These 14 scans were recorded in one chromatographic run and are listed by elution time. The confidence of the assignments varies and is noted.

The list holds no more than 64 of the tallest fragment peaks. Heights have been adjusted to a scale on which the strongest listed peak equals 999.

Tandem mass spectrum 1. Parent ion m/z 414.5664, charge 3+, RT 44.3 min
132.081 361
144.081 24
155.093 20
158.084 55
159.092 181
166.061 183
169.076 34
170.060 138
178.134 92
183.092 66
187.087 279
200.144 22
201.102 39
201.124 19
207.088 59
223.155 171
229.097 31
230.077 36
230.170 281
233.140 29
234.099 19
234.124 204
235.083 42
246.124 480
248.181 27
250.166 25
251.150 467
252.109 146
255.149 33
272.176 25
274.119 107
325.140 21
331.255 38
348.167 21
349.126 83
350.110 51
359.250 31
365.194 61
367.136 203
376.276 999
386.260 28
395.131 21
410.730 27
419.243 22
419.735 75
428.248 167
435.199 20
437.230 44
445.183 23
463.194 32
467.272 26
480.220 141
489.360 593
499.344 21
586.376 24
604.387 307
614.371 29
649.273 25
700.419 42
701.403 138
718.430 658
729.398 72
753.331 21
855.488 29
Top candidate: SWLHNDLK[+229.1629]
P(correct): 0.99
Chemical formula: C54[13C]4H89N14[15N]O15
From protein: NADH-ubiquinone oxidoreductase 75 kDa subunit, mitochondrial (Ndufs1, Q91VD9)
Organism: Mus musculus
Ions assigned:
376.276,y1
718.430,y4
489.360,y2
246.124,a2
251.150,int LH
604.387,y3
230.170,whole tag
367.136,int HND
159.092,immonium W
223.155,int LH-CO
428.248,y5++
252.109,int HN
480.220,int LHND
701.403,y4-NH3
274.119,b2
419.735,y5-NH3++
365.194,int LHN
437.230,int WLH
700.419,y4-H2O
230.077,int ND
359.250,y1-NH3
855.488,y5
586.376,y3-H2O
419.243,y5-H2O++
753.331,b6

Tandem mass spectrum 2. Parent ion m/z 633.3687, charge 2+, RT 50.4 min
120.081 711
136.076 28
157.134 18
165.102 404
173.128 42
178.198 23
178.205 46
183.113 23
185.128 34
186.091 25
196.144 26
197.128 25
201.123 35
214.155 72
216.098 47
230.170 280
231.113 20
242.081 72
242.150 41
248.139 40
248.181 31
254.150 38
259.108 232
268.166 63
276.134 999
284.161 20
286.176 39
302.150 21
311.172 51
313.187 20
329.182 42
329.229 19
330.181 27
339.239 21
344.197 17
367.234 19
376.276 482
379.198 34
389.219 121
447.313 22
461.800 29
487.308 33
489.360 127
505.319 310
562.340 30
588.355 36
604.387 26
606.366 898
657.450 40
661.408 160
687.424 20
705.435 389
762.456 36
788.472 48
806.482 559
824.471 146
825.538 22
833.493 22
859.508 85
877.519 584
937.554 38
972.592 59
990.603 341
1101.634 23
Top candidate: FQIATVTEK[+229.1629]
P(correct): 0.99
Chemical formula: C55[13C]4H97N12[15N]O17
From protein: Proteasome subunit beta type-4 (Psmb4, P99026)
Organism: Mus musculus
Ions assigned:
276.134,b2
606.366,y3
120.081,immonium F
877.519,y6
806.482,y5
376.276,y1
705.435,y4
990.603,y7
505.319,y2
230.170,whole tag
259.108,b2-NH3
389.219,b3
859.508,y6-H2O
214.155,int QI-CO
268.166,int IAT-H2O
972.592,y7-H2O
788.472,y5-H2O
173.128,int TV-CO
242.150,int QI
248.139,a2
286.176,int IAT
588.355,y3-H2O
201.123,int TV
185.128,int IA
487.308,y2-H2O
1101.634,y8-NH3
183.113,int TV-H2O
313.187,int QIA
687.424,y4-H2O
157.134,int IA-CO

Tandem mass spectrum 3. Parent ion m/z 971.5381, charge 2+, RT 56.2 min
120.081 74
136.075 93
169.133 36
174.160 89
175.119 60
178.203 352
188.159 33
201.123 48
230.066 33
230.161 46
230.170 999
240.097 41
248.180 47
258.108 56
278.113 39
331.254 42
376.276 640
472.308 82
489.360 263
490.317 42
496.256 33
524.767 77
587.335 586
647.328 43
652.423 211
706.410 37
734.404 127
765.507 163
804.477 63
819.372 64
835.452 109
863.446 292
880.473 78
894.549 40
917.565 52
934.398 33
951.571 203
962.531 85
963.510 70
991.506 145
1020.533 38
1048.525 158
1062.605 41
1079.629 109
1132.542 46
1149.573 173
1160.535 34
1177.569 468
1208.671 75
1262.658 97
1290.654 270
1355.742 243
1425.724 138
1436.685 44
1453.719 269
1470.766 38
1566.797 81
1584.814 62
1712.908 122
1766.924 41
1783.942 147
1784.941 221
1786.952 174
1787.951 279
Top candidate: K[+229.1629]NDFEQGELYLK[+229.1629]
P(correct): 0.80
Also possible: [+229.1629]-KNDFEQGELYLK[+229.1629] - 0.20
The fragments leave the site open.
From protein: Serine beta-lactamase-like protein LACTB, mitochondrial (Lactb, Q9EP89)
Organism: Mus musculus
Ions assigned, assuming the first:
230.170,whole tag
376.276,y1
587.335,b3
1177.569,b8
863.446,b5
1290.654,b9
1453.719,b10
489.360,y2
1355.742,y9
652.423,y3
951.571,y6
1149.573,a8
765.507,y4
1048.525,b7
991.506,b6
1425.724,a10
734.404,b4
1079.629,y7
835.452,a5
1262.658,a9
136.075,immonium Y
962.531,parent-H2O++
472.308,b2
1566.797,b11
524.767,b7++
1208.671,y8
120.081,immonium F
963.510,a6
1584.814,y11
258.108,int EQ
1436.685,b10-NH3
1062.605,y7-NH3
240.097,int EQ-H2O
894.549,y5
1020.533,a7
1470.766,y10
706.410,a4
1160.535,b8-NH3
496.256,b6++

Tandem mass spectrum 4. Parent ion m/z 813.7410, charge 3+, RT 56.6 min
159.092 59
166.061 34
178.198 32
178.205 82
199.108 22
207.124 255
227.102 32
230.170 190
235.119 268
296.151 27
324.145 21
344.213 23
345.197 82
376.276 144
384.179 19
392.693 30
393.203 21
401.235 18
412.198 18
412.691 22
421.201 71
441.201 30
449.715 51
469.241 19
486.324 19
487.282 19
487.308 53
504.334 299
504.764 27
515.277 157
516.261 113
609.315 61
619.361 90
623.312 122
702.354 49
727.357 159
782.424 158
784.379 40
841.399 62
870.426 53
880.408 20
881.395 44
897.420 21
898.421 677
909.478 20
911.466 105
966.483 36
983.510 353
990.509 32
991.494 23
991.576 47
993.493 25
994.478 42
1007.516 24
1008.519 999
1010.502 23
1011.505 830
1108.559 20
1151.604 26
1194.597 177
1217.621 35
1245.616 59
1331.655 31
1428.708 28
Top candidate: [+229.1629]-NGNPN[+0.9840]GGGLPHWPEYDQK[+229.1629]
P(correct): 0.90
Chemical formula: C103[13C]8H161N27[15N]2O33
From protein: Carboxylesterase 1D (Ces1d, Q8VCT4)
Organism: Mus musculus
Ions assigned:
1008.519,y6
1011.505,b9
898.421,b8
983.510,a9
504.334,y2
235.119,int PH
207.124,int PH-CO
230.170,whole tag
1194.597,y7
727.357,b5
782.424,y4
515.277,b3
376.276,y1
623.312,b11++
911.466,y5
619.361,y3
421.201,int PHW
841.399,b7
159.092,immonium W
1245.616,b11
487.308,y2-NH3
870.426,a8
881.395,b8-NH3
994.478,b9-NH3
784.379,b6
1217.621,a11
990.509,y6-H2O
227.102,int PE
1331.655,y8
1428.708,y9
504.764,y6++
296.151,int HW-CO
993.493,b9-H2O
344.213,b1
991.494,y6-NH3
199.108,int PE-CO
324.145,int HW
1108.559,b10
880.408,b8-H2O
487.282,a3
486.324,y2-H2O
401.235,b2

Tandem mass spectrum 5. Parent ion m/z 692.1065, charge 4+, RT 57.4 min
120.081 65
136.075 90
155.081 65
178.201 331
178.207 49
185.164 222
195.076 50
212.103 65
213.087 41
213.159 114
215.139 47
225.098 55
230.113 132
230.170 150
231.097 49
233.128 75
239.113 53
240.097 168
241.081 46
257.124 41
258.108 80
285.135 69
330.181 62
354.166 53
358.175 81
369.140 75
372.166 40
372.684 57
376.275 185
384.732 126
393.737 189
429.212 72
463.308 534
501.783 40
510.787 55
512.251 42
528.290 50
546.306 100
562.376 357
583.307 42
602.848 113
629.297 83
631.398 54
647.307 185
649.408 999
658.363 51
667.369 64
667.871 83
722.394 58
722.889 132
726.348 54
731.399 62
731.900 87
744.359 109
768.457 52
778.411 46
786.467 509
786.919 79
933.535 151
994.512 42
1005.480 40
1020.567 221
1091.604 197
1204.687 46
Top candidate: VLTEM[+15.9949]GPPYATQQELASFHSVSK[+229.1629]
P(correct): 0.99
Chemical formula: C120[13C]4H194N29[15N]O39S
From protein: Alanine aminotransferase 1 (Gpt, Q8QZR5)
Organism: Mus musculus
Ions assigned:
649.408,y4
463.308,y2
786.467,y5
562.376,y3
185.164,a2
1020.567,y7
1091.604,y8
393.737,y5++
376.275,y1
647.307,b6
240.097,int QE-H2O
933.535,y6
230.170,whole tag
230.113,int TQ
722.889,y11-NH3++
384.732,y5-H2O++
213.159,b2
602.848,y9++
744.359,b7
546.306,y8++
136.075,immonium Y
731.900,y11++ iso1
629.297,b6-H2O
667.871,y10++ iso1
358.175,int PPY
258.108,int QE
786.919,y12-NH3++
429.212,int PPYA
285.135,int FH
120.081,immonium F
212.103,int TQ-H2O
155.081,int GP
667.369,y10++
731.399,y11++
722.394,y11-H2O++
225.098,int HS
510.787,y7++
631.398,y4-H2O
726.348,b7-H2O
768.457,y5-H2O
658.363,y10-H2O++
231.097,int TE
215.139,int LT
1204.687,y9
583.307,b6-CH4SO
213.087,int TE-H2O
257.124,int QQ
372.166,int SFH
501.783,y7-H2O++

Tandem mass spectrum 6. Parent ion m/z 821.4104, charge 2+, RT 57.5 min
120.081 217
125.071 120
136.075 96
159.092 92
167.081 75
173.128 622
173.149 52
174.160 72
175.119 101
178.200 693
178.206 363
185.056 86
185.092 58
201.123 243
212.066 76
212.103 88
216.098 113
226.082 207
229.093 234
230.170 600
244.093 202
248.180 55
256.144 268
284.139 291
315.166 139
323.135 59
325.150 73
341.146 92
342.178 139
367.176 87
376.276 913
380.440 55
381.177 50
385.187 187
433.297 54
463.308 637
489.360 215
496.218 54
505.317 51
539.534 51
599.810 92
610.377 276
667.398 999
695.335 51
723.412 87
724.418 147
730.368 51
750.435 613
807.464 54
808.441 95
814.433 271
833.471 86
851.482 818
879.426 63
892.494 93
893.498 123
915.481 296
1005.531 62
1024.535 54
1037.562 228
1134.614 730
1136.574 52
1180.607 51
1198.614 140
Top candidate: TVNEPWTM[+15.9949]GFSK[+229.1629]
P(correct): 0.99
Chemical formula: C71[13C]4H113N16[15N]O22S
From protein: Cap-specific mRNA (nucleoside-2'-O-)-methyltransferase 1 (Cmtr1, Q9DBC3)
Organism: Mus musculus
Ions assigned:
667.398,y4
376.276,y1
851.482,y6-CH4SO
1134.614,y8-CH4SO
463.308,y2
173.128,a2
750.435,y5-CH4SO
230.170,whole tag
915.481,y6
610.377,y3
814.433,y5
201.123,b2
1037.562,y7-CH4SO
120.081,immonium F
385.187,int PWT
1198.614,y8
315.166,b3
599.810,y8++
341.146,int NEP
159.092,immonium W
367.176,int PWT-H2O
323.135,int NEP-H2O
1180.607,y8-H2O

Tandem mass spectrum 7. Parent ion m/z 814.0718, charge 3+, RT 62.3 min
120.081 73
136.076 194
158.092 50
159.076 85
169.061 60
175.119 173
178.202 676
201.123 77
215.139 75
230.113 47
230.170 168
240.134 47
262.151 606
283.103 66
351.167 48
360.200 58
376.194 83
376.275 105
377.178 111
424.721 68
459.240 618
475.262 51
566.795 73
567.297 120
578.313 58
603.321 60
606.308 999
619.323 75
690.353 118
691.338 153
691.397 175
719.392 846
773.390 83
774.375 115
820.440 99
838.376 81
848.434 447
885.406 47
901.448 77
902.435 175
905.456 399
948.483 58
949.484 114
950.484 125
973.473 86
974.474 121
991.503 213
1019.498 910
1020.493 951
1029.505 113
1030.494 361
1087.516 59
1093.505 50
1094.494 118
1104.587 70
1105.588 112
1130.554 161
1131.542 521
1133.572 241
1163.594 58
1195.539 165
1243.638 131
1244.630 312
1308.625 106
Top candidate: [+229.1629]-GGDFLEGNIITGAQM[+15.9949]SQVN[+0.9840]SR
P(correct): 0.50
Also possible: [+229.1629]-GGDFLEGNIITGAQM[+15.9949]SQ[+0.9840]VNSR - 0.10
The fragments leave the site open.
Ions assigned, assuming the first:
606.308,b4
1020.493,b8 iso1
1019.498,b8
719.392,b5
459.240,b3
262.151,y2
1131.542,y11-CH4SO
848.434,b6
905.456,b7
1030.494,y10-CH4SO
1244.630,y12-CH4SO
991.503,a8
691.397,a5
902.435,y8-CH4SO
175.119,y1
230.170,whole tag
1195.539,y11
691.338,y6
1094.494,y10
774.375,y7-CH4SO
377.178,y3
1308.625,y12
820.440,a6
973.473,y9-CH4SO
159.076,int TG
838.376,y7
215.139,int IT
120.081,immonium F
578.313,a4
158.092,y1-NH3
230.113,y4-NH3++

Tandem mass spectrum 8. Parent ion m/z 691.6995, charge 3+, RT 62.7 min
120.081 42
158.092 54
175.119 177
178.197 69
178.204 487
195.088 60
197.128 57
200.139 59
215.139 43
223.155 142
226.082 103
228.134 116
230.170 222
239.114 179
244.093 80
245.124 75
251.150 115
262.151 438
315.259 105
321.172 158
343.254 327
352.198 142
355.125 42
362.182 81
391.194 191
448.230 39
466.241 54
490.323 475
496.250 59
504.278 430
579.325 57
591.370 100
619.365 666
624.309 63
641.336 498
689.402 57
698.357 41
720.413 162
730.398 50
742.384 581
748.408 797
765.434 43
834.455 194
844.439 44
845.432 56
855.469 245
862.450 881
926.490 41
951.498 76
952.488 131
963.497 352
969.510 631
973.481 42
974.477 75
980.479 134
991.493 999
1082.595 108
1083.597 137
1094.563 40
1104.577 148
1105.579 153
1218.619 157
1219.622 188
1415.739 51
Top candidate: [+229.1629]-LFEENEINLTHIESR
P(correct): 0.99
Chemical formula: C88[13C]4H146N23[15N]O30
From protein: Phenylalanine-4-hydroxylase (Pah, P16331)
Organism: Mus musculus
Ions assigned:
991.493,b6
862.450,b5
748.408,b4
619.365,b3
969.510,y8
742.384,y6
641.336,y5
490.323,b2
262.151,y2
504.278,y4
963.497,a6
343.254,b1
855.469,y7
230.170,whole tag
834.455,a5
391.194,y3
1219.622,b8 iso1
239.114,int TH
175.119,y1
720.413,a4
321.172,y5++
1218.619,b8
1105.579,b7 iso1
1104.577,b7
352.198,int LTH
223.155,int HI-CO
1083.597,y9 iso1
952.488,y8-NH3
228.134,int IN
251.150,int HI
1082.595,y9
315.259,a1
226.082,int EN-H2O
591.370,a3
244.093,int EN
951.498,y8-H2O
245.124,y2-NH3
624.309,y5-NH3
200.139,int IN-CO
197.128,int LT-H2O
845.432,b5-NH3
466.241,int NLTH
158.092,y1-NH3
730.398,b4-H2O
844.439,b5-H2O
215.139,int LT
120.081,immonium F
973.481,b6-H2O

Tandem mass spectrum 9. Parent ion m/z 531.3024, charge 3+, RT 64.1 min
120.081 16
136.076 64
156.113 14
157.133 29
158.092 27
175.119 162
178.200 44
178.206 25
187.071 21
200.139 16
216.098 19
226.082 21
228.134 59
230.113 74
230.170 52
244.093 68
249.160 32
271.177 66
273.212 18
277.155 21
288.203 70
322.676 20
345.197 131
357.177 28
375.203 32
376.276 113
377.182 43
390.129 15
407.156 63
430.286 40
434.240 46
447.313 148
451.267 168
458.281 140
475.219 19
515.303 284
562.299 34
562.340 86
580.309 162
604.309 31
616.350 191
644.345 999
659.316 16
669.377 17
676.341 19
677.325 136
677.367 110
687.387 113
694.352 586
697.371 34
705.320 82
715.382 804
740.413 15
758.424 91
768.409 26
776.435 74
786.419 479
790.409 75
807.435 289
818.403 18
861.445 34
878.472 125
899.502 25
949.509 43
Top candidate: TQFLNIVVDDAK[+229.1629]
P(correct): 0.90
Chemical formula: C69[13C]4H119N16[15N]O22
From protein: Interferon gamma inducible protein 47 (Ifi47, Q99M59)
Organism: Mus musculus
Ions assigned:
447.313,y2
376.276,y1
677.367,y4
758.424,y5-H2O
562.340,y3
776.435,y5
230.113,b2
230.170,whole tag
377.182,b3
430.286,y2-NH3
604.309,b5
120.081,immonium F

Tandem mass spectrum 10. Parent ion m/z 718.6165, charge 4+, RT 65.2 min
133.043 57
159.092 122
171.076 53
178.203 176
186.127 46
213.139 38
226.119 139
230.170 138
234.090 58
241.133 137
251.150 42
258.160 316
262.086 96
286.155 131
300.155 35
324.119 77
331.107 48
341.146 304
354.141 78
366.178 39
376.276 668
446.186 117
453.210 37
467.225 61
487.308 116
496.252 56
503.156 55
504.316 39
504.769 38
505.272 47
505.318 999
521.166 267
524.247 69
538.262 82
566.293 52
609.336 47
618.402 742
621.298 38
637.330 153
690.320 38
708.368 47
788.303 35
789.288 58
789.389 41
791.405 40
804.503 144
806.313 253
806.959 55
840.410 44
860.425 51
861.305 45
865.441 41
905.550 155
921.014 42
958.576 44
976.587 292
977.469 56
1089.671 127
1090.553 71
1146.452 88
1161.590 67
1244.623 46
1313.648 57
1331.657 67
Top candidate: WVC[+57.0215]TSGDPQDLAVTDHLATSVLEK[+229.1629]
P(correct): 0.99
Chemical formula: C122[13C]4H200N31[15N]O42S
From protein: Urocanate hydratase (Uroc1, Q8VC12)
Organism: Mus musculus
Ions assigned:
505.318,y2
618.402,y3
376.276,y1
258.160,a2
341.146,int DPQ
976.587,y7
806.313,b7
905.550,y6
804.503,y5
226.119,int PQ
230.170,whole tag
286.155,b2
1089.671,y8
159.092,immonium W
446.186,b3
487.308,y2-H2O
262.086,int C[+57.0215]T
1146.452,b10
354.141,int TDH
467.225,int TDHL
234.090,int C[+57.0215]T-CO
133.043,immonium C(cam)
806.959,y13++
958.576,y7-H2O
921.014,y15++
251.150,int HL
366.178,int DHL
453.210,int VTDH
300.155,int DLA
788.303,b7-H2O

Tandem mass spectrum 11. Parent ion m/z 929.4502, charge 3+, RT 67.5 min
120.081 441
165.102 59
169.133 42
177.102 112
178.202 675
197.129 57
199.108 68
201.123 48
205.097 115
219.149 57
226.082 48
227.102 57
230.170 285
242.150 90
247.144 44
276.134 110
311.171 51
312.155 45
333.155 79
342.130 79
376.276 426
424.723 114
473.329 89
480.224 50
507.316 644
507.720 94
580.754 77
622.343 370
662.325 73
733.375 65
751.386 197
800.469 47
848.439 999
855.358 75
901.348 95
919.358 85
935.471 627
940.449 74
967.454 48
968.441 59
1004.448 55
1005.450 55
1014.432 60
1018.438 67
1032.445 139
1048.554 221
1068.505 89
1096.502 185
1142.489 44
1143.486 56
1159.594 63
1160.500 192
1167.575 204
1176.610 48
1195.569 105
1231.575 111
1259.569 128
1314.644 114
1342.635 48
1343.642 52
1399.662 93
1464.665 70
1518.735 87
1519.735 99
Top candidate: ENEM[+15.9949]RENLQVFGFQLSPEDMK[+229.1629]
P(correct): 0.99
Chemical formula: C117[13C]4H189N30[15N]O40S2
From protein: Aldo-keto reductase family 1 member C13 (Akr1c13, Q8VC28)
Organism: Mus musculus
Ions assigned:
848.439,y5
507.316,y2
935.471,y6
120.081,immonium F
376.276,y1
622.343,y3
230.170,whole tag
1048.554,y7
751.386,y4
1160.500,b9
1096.502,b9-CH4SO
1032.445,b8
1259.569,b10
205.097,int FG
424.723,y5++
177.102,int FG-CO
1231.575,a10
276.134,int FQ
1195.569,b10-CH4SO
901.348,b7-H2O
507.720,b8-H2O++
1399.662,b12-CH4SO
242.150,int LQ
919.358,b7
333.155,int GFQ
342.130,int PED
580.754,b9++
855.358,b7-CH4SO
199.108,int PE-CO
733.375,y4-H2O
1159.594,y8-NH3
1014.432,b8-H2O
968.441,b8-CH4SO
227.102,int PE
219.149,int VF-CO
1143.486,b9-H2O iso1
1005.450,a8 iso1
1004.448,a8
1343.642,b11-CH4SO iso1
480.224,int FGFQ
226.082,b2-H2O
1342.635,b11-CH4SO
1176.610,y8
201.123,int LS
1142.489,b9-H2O
247.144,int VF

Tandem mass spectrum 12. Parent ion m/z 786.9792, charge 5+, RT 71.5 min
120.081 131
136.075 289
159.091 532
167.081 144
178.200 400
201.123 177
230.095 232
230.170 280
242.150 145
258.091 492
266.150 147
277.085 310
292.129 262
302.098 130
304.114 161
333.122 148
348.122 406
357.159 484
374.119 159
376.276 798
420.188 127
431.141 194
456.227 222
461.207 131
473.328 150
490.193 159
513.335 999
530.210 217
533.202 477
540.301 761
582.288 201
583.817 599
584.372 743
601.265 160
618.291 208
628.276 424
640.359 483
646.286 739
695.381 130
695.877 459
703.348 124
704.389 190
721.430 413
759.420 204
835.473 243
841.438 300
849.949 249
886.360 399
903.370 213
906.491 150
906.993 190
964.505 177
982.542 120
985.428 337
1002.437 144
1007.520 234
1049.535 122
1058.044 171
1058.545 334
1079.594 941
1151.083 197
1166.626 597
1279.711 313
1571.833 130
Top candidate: GQM[+15.9949]EAIPC[+57.0215]VVGDEEVWTSDIQYQLSPFNHAHK[+229.1629]
P(correct): 0.99
Chemical formula: C170[13C]4H261N44[15N]O55S2
From protein: Delta-1-pyrroline-5-carboxylate dehydrogenase, mitochondrial (Aldh4a1, Q8CHT0)
Organism: Mus musculus
Ions assigned:
513.335,y2
1079.594,y7
376.276,y1
540.301,y7++
584.372,y3
646.286,b6
583.817,y8++
1166.626,y8
159.091,immonium W
258.091,int PC[+57.0215]
357.159,int PC[+57.0215]V
640.359,y9++
533.202,b5
695.877,y10-NH3++
628.276,b6-H2O
721.430,y4
348.122,int M[+15.9949]EA
1058.545,y16++ iso1
1279.711,y9
277.085,int M[+15.9949]E
841.438,y12-NH3++
136.075,immonium Y
230.170,whole tag
292.129,int QY
849.949,y12++
835.473,y5
1007.520,y15++
230.095,int PC[+57.0215]-CO
456.227,int PC[+57.0215]VV
903.370,b8
618.291,a6
582.288,b6-CH4SO
1151.083,y17++
431.141,int GDEE
906.993,y13++ iso1
704.389,y10++
201.123,int LS
1058.044,y16++
304.114,int TSD
374.119,int DEE
490.193,int WTSD
906.491,y13++
333.122,b3
242.150,int IQ
1002.437,b9
461.207,int M[+15.9949]EAI
120.081,immonium F
302.098,int GDE
695.381,y10-H2O++
420.188,int QYQ
1049.535,y16-NH3++
982.542,y6

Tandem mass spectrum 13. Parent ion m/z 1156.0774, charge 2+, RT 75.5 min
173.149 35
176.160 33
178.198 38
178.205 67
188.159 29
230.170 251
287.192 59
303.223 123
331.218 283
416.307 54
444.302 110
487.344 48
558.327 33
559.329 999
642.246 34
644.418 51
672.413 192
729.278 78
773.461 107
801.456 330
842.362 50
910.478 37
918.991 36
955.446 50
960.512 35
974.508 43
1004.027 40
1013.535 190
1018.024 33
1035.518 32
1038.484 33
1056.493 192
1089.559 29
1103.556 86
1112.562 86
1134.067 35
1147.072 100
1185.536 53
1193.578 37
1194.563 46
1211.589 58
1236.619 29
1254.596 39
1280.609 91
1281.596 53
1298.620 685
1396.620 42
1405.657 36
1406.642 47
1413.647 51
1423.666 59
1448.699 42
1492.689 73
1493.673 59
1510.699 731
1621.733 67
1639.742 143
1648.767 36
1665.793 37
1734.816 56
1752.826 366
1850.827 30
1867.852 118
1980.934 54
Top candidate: unidentified

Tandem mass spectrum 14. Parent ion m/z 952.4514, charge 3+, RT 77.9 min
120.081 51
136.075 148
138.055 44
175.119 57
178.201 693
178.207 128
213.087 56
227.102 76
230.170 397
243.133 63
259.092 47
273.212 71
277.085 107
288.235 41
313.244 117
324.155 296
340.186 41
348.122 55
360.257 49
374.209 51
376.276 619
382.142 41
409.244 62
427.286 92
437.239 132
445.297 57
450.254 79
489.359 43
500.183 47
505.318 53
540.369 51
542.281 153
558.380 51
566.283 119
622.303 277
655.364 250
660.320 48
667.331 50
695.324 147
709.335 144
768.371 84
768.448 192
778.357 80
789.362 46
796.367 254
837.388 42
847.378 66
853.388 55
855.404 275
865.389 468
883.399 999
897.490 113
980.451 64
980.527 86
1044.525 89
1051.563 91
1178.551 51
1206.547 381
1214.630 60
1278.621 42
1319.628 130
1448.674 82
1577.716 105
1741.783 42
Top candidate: [+229.1629]-GYGDSSSPPEIEEYAMELLC[+57.0215]K[+229.1629] with a sodium ion in place of a proton (+21.982 Da); the site is not settled
P(correct): 0.90
From protein: Bifunctional epoxide hydrolase 2 (Ephx2, P34914)
Organism: Mus musculus
Ions assigned:
883.399,b7
376.276,y1
865.389,b7-H2O
230.170,whole tag
1206.547,b10
324.155,int PPE
622.303,b4
855.404,a7
796.367,b6
136.075,immonium Y
695.324,int PPEIEE
709.335,b5
437.239,int PPEI
1319.628,b11
566.283,int PPEIE
1577.716,b13
768.371,a6
1448.674,b12
778.357,b6-H2O
450.254,b2
227.102,int PE
980.451,b8
243.133,int EI
1178.551,a10
259.092,int EE
340.186,int PEI

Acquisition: The sample material stems from Mus musculus. The digesting enzyme was trypsin. Fragmentation: HCD; instrument: Orbitrap Fusion Lumos.